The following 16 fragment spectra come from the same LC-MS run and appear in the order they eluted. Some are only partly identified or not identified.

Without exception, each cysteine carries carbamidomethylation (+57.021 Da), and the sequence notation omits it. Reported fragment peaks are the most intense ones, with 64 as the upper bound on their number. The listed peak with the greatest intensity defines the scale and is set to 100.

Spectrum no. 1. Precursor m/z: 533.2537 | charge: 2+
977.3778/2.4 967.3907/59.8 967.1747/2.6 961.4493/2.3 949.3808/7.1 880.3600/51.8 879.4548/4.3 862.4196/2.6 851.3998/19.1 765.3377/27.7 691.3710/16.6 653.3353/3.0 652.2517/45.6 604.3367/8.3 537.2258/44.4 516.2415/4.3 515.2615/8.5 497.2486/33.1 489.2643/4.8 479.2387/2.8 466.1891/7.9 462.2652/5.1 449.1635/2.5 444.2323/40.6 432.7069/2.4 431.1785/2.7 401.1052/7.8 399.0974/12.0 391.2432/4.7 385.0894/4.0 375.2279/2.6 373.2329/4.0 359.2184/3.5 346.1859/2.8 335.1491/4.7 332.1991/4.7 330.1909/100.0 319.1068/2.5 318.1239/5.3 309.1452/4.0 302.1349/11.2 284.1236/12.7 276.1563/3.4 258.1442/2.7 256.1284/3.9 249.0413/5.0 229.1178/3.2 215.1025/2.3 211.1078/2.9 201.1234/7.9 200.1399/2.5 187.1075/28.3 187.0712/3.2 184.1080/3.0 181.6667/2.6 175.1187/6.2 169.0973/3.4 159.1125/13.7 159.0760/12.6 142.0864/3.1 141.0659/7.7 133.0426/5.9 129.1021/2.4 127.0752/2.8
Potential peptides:
#1 DVCSAASSLR	probable
Assigned peaks:
immonium C(cam): 133.0426
y1: 175.1187
a2: 187.1075
b2: 215.1025
y7(2+): 346.1859
y3: 375.2279
y4: 462.2652
y6: 604.3367
y7: 691.3710
y8: 851.3998
Likely interfering peptide: VSDLDAMCR (2+), giving b3 302.1349, y2 335.1491, y3 466.1891, y4 537.2258, y5 652.2517, y6 765.3377, y7 880.3600, y8 967.3907

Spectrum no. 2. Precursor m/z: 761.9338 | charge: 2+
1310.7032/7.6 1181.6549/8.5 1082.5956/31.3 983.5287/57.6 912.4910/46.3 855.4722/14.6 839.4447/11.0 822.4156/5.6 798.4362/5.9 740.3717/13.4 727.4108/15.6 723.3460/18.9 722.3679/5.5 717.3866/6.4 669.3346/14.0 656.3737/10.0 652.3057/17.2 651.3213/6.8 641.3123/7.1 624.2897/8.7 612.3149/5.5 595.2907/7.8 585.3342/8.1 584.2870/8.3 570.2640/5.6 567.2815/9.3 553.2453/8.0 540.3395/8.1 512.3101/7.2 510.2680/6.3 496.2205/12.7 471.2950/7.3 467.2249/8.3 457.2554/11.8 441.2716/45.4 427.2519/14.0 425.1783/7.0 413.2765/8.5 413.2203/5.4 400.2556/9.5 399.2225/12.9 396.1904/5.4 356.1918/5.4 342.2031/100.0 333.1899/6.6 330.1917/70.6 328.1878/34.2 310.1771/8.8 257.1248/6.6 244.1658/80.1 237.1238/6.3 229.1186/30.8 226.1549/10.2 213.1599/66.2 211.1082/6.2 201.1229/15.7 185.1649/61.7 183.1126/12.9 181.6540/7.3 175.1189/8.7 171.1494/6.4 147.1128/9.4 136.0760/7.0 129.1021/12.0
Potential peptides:
#1 IVEVVAGGAAANAGVPK	confident
Assigned peaks:
y1-H2O: 129.1021
y1: 147.1128
a2: 185.1649
int(VE-CO): 201.1229
int(VE-H2O): 211.1082
b2: 213.1599
y2-H2O: 226.1549
int(VE): 229.1186
y2: 244.1658
int(AAN): 257.1248
int(VEV-H2O): 310.1771
int(VEV): 328.1878
b3: 342.2031
int(EVVA): 399.2225
y4: 400.2556
a4: 413.2765
b4: 441.2716
y5: 471.2950
b5: 540.3395
y6: 585.3342
y7: 656.3737
y8: 727.4108
y10: 855.4722
y11: 912.4910
y12: 983.5287
y13: 1082.5956
y14: 1181.6549
y15: 1310.7032

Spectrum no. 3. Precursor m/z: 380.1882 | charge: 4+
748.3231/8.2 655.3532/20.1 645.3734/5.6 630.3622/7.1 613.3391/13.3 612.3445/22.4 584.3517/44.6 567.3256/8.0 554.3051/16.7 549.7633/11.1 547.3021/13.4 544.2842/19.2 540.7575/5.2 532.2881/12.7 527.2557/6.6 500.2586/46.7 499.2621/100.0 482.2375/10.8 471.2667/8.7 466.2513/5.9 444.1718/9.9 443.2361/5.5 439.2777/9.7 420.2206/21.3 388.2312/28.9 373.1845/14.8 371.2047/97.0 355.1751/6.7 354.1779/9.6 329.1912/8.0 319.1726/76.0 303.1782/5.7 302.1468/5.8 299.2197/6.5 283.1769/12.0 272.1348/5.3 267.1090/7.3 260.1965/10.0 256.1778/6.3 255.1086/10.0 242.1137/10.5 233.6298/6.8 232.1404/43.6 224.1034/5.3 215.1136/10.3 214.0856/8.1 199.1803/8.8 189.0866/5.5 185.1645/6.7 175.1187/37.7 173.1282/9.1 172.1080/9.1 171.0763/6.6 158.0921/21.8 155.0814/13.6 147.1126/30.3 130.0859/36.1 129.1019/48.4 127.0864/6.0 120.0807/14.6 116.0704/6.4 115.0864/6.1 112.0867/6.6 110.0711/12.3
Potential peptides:
#1 TDRPGKPGSSDTSGR	confident
Assigned peaks:
immonium R-NH3: 112.0867
y1-NH3: 158.0921
y1: 175.1187
a2: 189.0866
y2-NH3: 215.1136
int(PGS-H2O): 224.1034
y2: 232.1404
int(PGS): 242.1137
int(PGK): 283.1769
y3-NH3: 302.1468
y3: 319.1726
b3-H2O: 355.1751
b3: 373.1845
y4: 420.2206
int(RPGK): 439.2777
int(PGSSD): 444.1718
a5: 499.2621
b5: 527.2557
b11-H2O(2+): 540.7575
b11(2+): 549.7633
b6: 655.3532
y8-H2O: 748.3231

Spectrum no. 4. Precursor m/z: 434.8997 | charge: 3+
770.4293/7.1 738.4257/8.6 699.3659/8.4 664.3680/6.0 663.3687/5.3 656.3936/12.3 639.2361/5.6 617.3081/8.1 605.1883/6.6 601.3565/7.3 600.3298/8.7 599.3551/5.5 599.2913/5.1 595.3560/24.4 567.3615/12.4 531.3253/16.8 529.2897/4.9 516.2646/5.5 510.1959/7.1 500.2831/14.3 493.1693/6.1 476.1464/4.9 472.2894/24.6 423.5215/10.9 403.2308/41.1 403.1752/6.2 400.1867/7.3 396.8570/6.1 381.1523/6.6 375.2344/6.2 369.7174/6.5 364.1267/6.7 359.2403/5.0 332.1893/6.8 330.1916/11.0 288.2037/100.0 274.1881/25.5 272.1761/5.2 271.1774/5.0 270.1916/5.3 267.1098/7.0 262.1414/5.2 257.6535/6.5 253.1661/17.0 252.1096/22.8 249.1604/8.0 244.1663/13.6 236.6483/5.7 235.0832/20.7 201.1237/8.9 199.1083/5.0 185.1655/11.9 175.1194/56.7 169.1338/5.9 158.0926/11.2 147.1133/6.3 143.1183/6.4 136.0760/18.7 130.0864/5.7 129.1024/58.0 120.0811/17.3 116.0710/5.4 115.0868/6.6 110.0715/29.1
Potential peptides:
#1 MRDITVDPVTR	confident
Assigned peaks:
y1-NH3: 158.0926
y1: 175.1194
y4(2+): 236.6483
y3: 375.2344
b3: 403.1752
y4: 472.2894
b4: 516.2646
b5: 617.3081
Likely interfering peptide: NHEEEMKDLR (3+), giving b2 252.1096, y2 288.2037, b3 381.1523, y3 403.2308, b4 510.1959, y4 531.3253, b5 639.2361

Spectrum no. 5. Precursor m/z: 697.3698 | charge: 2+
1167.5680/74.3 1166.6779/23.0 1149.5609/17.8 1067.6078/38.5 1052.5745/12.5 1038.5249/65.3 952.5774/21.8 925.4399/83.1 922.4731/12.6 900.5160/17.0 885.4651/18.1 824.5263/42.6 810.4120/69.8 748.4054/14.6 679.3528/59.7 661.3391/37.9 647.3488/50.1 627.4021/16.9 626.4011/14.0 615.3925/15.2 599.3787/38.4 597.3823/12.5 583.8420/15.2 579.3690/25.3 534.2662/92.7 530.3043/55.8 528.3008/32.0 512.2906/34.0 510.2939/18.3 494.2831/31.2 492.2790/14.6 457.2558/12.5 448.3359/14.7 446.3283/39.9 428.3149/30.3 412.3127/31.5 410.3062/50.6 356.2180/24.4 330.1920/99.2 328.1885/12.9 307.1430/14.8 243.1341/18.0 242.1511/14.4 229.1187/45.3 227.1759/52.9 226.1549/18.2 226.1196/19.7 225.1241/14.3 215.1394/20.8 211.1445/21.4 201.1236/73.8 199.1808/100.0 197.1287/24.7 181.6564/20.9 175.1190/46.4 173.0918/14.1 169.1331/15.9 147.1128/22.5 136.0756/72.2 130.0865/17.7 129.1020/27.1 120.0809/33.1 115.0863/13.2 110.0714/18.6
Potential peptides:
#1 LLELDYLGGSGTR	confident
Assigned peaks:
immonium Y: 136.0756
y1: 175.1190
a2: 199.1808
b2: 227.1759
b3: 356.2180
y6: 534.2662
y7: 647.3488
y8: 810.4120
y9: 925.4399
y10: 1038.5249
y11-H2O: 1149.5609
y11: 1167.5680

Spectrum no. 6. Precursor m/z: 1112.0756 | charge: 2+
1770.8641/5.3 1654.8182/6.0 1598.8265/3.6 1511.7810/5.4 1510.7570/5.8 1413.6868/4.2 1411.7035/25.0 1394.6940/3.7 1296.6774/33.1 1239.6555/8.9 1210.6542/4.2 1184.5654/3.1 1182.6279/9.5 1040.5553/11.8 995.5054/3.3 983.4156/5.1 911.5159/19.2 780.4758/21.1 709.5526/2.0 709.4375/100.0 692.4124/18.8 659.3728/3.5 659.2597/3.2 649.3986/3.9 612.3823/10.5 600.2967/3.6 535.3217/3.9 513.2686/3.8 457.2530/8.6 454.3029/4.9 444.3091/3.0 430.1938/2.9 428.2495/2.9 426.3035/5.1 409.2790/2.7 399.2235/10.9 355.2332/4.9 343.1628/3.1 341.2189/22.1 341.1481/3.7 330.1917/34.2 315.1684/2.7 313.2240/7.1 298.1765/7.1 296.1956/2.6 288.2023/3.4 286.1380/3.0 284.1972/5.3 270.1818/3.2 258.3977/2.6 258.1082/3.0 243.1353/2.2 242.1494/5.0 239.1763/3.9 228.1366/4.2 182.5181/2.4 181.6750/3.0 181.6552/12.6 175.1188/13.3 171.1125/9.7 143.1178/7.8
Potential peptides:
#1 AVLGIDGSVDGGAAEMAPPNLIR	confident
Assigned peaks:
a2: 143.1178
b2: 171.1125
y1: 175.1188
int(NL): 228.1366
int(VLG): 270.1818
b3: 284.1972
int(GID): 286.1380
y2: 288.2023
a4: 313.2240
b4: 341.2189
int(GIDG): 343.1628
int(LGID): 399.2235
b5: 454.3029
int(PPNLI): 535.3217
y5: 612.3823
y6-NH3: 692.4124
y6: 709.4375
y7: 780.4758
y8: 911.5159
y9: 1040.5553
y11: 1182.6279
y12: 1239.6555
y13: 1296.6774
y14: 1411.7035
y15: 1510.7570
y17: 1654.8182

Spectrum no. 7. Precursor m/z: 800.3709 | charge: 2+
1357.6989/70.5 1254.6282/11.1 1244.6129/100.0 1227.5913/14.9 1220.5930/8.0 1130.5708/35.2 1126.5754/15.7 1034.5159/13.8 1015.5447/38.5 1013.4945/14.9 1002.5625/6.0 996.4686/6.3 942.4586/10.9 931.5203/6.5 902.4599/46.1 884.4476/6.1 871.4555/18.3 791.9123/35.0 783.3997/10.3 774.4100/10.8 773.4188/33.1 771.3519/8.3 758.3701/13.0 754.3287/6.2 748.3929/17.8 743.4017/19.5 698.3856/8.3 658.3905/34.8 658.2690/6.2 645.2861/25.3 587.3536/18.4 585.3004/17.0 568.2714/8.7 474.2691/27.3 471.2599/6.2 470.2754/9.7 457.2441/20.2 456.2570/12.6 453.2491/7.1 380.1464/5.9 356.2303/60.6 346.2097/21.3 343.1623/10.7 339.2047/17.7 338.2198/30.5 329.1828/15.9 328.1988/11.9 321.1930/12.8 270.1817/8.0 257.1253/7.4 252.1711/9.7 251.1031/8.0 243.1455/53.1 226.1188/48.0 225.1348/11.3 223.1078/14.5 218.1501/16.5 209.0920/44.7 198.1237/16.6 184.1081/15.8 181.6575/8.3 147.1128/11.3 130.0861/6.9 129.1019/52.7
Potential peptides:
#1 SYEWYLLPDEER	probable
Assigned peaks:
a2: 223.1078
b2: 251.1031
b3: 380.1464
y5: 645.2861
y6: 758.3701
y7: 871.4555
y8: 1034.5159
y9: 1220.5930
Likely interfering peptide: NKLNDLEDALQQAK (2+), giving y1 147.1128, y2 218.1501, b2 243.1455, y3 346.2097, b3 356.2303, b4 470.2754, y4 474.2691, b5 585.3004, y5 587.3536, y6 658.3905, b6 698.3856, y7 773.4188, y8 902.4599, b8 942.4586, b9 1013.4945, y9 1015.5447, b10 1126.5754, y10 1130.5708, y11 1244.6129, b11 1254.6282, y12 1357.6989

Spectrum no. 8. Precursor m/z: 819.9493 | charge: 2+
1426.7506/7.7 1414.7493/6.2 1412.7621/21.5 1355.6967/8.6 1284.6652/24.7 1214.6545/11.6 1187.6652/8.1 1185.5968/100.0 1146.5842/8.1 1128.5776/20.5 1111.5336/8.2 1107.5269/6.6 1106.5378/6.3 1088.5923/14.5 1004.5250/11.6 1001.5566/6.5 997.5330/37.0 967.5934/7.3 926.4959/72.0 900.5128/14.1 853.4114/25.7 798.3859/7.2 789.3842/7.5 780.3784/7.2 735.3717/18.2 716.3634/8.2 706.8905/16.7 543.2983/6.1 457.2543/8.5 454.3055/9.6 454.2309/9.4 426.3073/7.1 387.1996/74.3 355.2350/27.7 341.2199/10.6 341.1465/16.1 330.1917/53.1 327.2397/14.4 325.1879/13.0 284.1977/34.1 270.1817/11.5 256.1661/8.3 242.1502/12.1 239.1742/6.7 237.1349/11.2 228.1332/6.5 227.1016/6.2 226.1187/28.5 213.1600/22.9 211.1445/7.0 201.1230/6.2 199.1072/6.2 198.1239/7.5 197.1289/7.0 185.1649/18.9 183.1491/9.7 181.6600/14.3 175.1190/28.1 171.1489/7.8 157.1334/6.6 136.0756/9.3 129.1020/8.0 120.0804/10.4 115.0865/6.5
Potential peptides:
#1 VLAAVGMAPITLDPDR	confident
Assigned peaks:
y1: 175.1190
int(PI-CO): 183.1491
a2: 185.1649
int(PI): 211.1445
b2: 213.1600
int(AVG): 228.1332
int(AAV): 242.1502
int(LAA): 256.1661
b3: 284.1977
a4: 327.2397
b4: 355.2350
y3: 387.1996
a5: 426.3073
b5: 454.3055
y6: 716.3634
y8: 926.4959
y9: 997.5330
y10: 1128.5776
y11: 1185.5968
y12: 1284.6652
y13: 1355.6967
y14: 1426.7506

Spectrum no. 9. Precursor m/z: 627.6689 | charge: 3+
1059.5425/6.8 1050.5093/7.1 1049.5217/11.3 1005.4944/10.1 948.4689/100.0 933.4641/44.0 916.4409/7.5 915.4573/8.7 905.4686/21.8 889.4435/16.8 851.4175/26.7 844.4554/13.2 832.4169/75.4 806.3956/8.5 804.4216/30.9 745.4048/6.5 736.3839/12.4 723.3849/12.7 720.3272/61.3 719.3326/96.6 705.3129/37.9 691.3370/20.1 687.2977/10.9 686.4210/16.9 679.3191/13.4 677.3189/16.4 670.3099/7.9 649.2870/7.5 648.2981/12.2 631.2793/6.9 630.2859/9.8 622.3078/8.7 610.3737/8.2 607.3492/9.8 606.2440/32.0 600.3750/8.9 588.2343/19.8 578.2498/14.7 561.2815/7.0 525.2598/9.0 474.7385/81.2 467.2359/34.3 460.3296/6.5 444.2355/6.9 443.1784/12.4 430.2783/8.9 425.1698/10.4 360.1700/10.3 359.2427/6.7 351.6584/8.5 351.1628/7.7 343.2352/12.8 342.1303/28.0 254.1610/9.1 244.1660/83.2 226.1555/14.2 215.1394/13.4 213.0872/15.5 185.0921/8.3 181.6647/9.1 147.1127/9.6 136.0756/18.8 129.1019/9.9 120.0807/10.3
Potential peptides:
#1 WPPASALVSQDEAVAALR	probable
Assigned peaks:
y3: 359.2427
y4: 430.2783
b7: 723.3849
y8: 844.4554
y10: 1059.5425

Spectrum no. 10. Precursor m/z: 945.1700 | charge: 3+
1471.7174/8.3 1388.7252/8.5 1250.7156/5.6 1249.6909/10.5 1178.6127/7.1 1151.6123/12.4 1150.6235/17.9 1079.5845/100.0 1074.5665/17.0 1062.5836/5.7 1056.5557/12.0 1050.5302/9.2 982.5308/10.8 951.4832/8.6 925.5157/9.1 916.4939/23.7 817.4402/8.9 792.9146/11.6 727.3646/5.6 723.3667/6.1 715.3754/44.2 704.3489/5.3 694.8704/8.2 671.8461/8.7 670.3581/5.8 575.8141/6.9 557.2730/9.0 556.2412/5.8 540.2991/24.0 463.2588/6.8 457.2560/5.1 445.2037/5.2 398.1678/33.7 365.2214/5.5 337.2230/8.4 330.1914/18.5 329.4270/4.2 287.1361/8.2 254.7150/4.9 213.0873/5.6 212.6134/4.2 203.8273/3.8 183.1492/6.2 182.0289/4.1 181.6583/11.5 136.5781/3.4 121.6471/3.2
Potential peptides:
#1 LPASGMLFVGTPDGQIVAPGPLPSNQAAK	probable
Assigned peaks:
a2: 183.1492
int(PD): 213.0873
int(PGPL): 365.2214
int(PDGQ): 398.1678
y9(2+): 463.2588
y11(2+): 540.2991
b6: 557.2730
y12(2+): 575.8141
b7: 670.3581
y7: 715.3754
b9: 916.4939
y9: 925.5157
y10: 982.5308
b11-H2O: 1056.5557
b11: 1074.5665
y11: 1079.5845
y12: 1150.6235
y13: 1249.6909
b15: 1471.7174

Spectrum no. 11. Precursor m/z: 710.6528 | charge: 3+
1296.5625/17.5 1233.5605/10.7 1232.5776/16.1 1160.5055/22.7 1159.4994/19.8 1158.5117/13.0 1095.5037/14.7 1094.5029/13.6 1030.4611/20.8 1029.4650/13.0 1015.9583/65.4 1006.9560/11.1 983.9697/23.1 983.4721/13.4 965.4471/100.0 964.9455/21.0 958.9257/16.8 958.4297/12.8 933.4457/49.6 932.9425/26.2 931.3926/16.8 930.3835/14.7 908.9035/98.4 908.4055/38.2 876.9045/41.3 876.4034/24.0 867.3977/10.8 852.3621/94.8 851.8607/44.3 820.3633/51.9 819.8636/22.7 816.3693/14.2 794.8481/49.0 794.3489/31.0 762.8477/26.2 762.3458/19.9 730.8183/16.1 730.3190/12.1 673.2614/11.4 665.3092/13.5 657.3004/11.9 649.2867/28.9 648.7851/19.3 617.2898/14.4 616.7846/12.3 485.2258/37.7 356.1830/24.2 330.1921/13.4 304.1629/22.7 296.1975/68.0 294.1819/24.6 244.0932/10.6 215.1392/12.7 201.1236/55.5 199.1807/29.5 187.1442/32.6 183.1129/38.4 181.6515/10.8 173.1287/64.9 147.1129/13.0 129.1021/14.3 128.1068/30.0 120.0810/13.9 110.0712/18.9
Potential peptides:
#1 VDEDSDVDRDMLAHIDER	possible
Assigned peaks:
immonium H: 110.0712
y2: 304.1629
y16(2+): 958.4297
y16(2+) iso1: 958.9257
y17(2+): 1015.9583

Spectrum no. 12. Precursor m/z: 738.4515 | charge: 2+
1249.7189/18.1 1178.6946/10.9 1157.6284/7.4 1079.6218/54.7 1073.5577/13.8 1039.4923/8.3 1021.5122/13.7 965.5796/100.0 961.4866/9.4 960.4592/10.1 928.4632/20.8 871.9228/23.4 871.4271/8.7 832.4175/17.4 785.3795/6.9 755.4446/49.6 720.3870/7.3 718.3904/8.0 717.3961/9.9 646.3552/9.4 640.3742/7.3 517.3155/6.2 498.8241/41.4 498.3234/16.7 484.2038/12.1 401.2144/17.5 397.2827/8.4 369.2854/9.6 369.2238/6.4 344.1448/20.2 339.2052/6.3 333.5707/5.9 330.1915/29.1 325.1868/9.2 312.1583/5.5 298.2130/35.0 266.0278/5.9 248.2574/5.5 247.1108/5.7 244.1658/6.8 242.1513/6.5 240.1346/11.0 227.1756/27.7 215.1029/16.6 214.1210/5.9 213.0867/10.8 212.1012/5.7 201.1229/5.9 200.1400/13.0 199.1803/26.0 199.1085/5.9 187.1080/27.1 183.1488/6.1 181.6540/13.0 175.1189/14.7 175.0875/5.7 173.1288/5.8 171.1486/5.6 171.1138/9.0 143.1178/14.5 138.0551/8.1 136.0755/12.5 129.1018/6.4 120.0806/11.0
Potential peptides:
#1 IIAVNPLPEAGLIR	probable
Assigned peaks:
y1: 175.1189
a2: 199.1803
b2: 227.1756
int(AGL): 242.1513
b3: 298.2130
int(NPL): 325.1868
y7-H2O(2+): 369.2238
a4: 369.2854
b4: 397.2827
y6-H2O: 640.3742
y7: 755.4446
y9: 965.5796
y10: 1079.6218
y11: 1178.6946
y12: 1249.7189

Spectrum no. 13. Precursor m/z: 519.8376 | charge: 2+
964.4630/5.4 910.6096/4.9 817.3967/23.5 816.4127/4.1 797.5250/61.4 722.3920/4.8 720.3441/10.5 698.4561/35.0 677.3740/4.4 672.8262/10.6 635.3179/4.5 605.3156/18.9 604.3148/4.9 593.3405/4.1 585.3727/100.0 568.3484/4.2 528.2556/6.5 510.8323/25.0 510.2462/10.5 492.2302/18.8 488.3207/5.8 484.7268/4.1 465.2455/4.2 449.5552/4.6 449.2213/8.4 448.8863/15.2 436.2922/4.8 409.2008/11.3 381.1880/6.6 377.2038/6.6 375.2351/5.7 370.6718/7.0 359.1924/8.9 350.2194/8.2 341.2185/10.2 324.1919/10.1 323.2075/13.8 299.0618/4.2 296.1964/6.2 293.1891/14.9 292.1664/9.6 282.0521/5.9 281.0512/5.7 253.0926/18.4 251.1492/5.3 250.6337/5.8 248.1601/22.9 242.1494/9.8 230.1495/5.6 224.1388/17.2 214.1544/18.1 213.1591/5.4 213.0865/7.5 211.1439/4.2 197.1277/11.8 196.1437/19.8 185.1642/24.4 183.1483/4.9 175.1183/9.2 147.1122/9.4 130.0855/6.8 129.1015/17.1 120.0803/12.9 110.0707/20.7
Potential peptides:
#1 QLVLPLISR	confident
Assigned peaks:
y1: 175.1183
int(LP-CO): 183.1483
int(LV-CO): 185.1642
int(LP): 211.1439
int(LV): 213.1591
a2: 214.1544
b2-H2O: 224.1388
b2: 242.1494
y5(2+): 293.1891
b3-H2O: 323.2075
b3-NH3: 324.1919
b3: 341.2185
y3: 375.2351
b4-H2O: 436.2922
y4: 488.3207
precursor-H2O(2+): 510.8323
y5-NH3: 568.3484
y5: 585.3727
y6: 698.4561
y7: 797.5250
y8: 910.6096

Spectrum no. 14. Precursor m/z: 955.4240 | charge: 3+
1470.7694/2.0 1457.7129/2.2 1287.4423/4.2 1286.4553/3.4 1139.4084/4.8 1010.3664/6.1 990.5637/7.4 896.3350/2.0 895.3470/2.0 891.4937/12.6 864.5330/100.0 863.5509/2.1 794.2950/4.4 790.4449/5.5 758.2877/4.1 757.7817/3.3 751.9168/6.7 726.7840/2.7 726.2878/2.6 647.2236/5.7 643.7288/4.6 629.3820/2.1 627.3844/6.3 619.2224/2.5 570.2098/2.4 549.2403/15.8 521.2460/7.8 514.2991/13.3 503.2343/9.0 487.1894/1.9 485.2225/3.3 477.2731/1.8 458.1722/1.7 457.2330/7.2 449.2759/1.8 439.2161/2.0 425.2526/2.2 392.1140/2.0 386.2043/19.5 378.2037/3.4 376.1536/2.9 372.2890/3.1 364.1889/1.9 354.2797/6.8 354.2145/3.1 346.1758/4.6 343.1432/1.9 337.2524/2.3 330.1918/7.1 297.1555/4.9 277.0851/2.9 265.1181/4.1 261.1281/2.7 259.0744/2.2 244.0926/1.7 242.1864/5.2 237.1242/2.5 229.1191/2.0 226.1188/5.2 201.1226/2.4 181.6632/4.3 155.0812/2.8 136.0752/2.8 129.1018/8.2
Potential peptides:
#1 GCEHYFTDEM[Oxidation]LDCSLVTYLKPGAAA	confident
Assigned peaks:
immonium Y: 136.0752
int(PGA): 226.1188
int(PGAA): 297.1555
int(VTY-H2O): 346.1758
int(KPGA): 354.2145
int(VTY): 364.1889
int(M[Oxidation]LD): 376.1536
int(TYL): 378.2037
y5: 386.2043
int(DEM[Oxidation]): 392.1140
int(LVTY): 477.2731
y6: 514.2991
b9(2+): 570.2098
y7: 627.3844
b10(2+): 643.7288
b5: 647.2236
b12(2+): 757.7817
b12(2+) iso1: 758.2877
y8: 790.4449
b6: 794.2950
y9: 891.4937
b7: 895.3470
y10: 990.5637
b8: 1010.3664
b9: 1139.4084
b10: 1286.4553

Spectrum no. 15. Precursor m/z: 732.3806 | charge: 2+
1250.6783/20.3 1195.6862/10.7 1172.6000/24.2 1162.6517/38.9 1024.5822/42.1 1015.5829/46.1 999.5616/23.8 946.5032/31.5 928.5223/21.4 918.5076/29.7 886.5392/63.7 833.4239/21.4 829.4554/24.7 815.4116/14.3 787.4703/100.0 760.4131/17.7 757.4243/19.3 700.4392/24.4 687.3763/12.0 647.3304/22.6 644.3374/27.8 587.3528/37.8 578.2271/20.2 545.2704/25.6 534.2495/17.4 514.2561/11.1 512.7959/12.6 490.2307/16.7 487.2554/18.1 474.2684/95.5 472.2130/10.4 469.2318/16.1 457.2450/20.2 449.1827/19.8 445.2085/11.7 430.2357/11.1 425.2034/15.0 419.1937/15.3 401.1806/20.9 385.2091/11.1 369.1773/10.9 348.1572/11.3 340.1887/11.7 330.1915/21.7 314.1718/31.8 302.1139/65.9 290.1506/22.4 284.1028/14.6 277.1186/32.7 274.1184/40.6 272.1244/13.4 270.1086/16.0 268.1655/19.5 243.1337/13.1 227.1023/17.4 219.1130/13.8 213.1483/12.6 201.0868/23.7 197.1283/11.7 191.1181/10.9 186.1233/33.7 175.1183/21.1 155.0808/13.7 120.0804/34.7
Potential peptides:
#1 DWFEVSLIPTTR	confident
Assigned peaks:
immonium F: 120.0804
y1: 175.1183
a2: 274.1184
int(FE): 277.1186
b2-H2O: 284.1028
b2: 302.1139
b3: 449.1827
y4-NH3: 457.2450
y4: 474.2684
b4: 578.2271
y5: 587.3528
y6: 700.4392
y7: 787.4703
y8: 886.5392
y9: 1015.5829
y10: 1162.6517

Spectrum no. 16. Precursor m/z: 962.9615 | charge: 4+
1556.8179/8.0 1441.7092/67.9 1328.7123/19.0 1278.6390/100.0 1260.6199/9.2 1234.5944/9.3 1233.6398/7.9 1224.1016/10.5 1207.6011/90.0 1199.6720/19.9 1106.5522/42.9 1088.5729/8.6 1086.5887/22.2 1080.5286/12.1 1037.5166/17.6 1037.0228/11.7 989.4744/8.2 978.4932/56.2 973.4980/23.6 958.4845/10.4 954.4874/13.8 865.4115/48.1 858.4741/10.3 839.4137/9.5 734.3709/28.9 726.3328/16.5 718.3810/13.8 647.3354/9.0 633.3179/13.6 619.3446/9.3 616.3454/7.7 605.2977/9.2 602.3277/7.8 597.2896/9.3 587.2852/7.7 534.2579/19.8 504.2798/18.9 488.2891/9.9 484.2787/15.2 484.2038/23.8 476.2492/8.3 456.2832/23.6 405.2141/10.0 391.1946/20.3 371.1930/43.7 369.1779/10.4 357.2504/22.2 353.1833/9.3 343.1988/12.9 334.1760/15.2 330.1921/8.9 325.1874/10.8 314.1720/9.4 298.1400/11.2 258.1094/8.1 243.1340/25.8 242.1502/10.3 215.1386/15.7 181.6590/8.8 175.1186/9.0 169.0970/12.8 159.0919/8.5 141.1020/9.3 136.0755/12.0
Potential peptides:
#1 GYLANQENVMNPATWSGTGVVASHMTATEITNELNK	possible
Assigned peaks:
immonium Y: 136.0755
immonium W: 159.0919
b3: 334.1760
b4: 405.2141
y6: 718.3810
b9: 989.4744
y20(2+): 1037.0228
y20(2+) iso1: 1037.5166
y21(2+): 1080.5286
y23(2+): 1224.1016
y11: 1233.6398

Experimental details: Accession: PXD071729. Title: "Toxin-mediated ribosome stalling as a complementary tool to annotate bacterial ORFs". Taxonomy: Mycobacterium tuberculosis H37Rv. The study uses induction of the ribosome-stalling toxin VapC4 in Mycobacterium tuberculosis to find newly synthesized proteins and help annotate open reading frames. A vapC4 expression plasmid was induced (or not) with anhydrotetracycline in a parental strain and a vapBC4 deletion strain, and nascent proteins were labelled and enriched. Proteolytic enzyme: trypsin. Spectrometer: Orbitrap Eclipse.